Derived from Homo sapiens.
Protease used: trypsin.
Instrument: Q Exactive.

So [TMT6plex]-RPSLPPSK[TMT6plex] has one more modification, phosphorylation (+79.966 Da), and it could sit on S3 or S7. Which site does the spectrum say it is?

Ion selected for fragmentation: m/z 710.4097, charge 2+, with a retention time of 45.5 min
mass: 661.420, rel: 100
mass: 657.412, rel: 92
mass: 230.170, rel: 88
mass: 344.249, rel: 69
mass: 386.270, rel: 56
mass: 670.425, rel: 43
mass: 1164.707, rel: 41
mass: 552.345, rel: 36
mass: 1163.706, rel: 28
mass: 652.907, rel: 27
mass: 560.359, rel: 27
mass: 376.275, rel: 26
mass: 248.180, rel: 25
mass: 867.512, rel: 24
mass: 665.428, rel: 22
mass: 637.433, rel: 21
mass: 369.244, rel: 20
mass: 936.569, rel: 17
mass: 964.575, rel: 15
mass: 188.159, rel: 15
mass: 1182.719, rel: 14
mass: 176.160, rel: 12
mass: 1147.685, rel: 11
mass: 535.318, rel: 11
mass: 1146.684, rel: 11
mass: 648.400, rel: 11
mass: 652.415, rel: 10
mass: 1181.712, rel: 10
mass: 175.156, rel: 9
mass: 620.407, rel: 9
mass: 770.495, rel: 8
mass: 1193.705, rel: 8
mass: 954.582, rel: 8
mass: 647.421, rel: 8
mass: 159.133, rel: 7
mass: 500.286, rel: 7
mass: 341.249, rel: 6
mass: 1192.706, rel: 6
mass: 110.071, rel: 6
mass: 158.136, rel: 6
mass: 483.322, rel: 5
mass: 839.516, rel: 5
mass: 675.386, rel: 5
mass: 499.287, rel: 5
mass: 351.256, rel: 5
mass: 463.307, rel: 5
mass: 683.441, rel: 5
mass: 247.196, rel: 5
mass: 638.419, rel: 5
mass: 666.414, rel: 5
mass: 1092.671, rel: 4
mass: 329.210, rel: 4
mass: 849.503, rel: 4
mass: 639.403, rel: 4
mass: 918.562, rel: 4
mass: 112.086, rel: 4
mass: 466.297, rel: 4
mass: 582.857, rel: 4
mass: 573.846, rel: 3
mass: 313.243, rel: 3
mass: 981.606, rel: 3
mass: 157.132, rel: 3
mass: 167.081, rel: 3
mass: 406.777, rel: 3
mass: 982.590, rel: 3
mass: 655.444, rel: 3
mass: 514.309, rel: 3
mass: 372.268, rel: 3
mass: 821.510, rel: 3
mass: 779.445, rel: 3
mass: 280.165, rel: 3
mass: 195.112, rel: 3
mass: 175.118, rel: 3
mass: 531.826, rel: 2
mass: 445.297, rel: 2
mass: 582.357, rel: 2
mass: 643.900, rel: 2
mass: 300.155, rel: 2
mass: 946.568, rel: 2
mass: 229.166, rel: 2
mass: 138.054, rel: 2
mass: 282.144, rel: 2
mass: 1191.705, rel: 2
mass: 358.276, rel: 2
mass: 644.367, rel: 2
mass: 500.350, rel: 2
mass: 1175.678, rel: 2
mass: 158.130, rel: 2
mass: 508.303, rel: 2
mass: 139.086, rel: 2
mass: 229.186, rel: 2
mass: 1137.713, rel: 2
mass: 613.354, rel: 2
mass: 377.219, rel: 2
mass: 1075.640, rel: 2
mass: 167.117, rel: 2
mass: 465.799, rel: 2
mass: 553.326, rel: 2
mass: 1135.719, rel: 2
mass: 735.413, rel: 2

With the modification at S3, the peptide reads [TMT6plex]-RPS[Phospho]LPPSK[TMT6plex]. y3 at 560.359, y4 at 657.412 and y5 at 770.495: consistent with S3, not with S7.

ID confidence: 99%
Fragment ions: {"y1": 376.28, "y2": 463.31, "y3": 560.36, "y4": 657.41, "y4^2": 329.21, "y5": 770.50, "b1": 386.27, "b2": 483.32, "y2-H2O": 445.30, "y4-H2O": 639.40, "y6-H3PO4": 839.52, "y7-H3PO4": 936.57, "b2-NH3": 466.30, "b3-H3PO4": 552.35, "b4-H3PO4": 665.43, "b7-H3PO4": 946.57, "a1": 358.28, "p-H3PO4^2": 661.42, "internal PPS": 282.14, "R-NH3 immonium": 112.09, "cleaved tag": 230.17}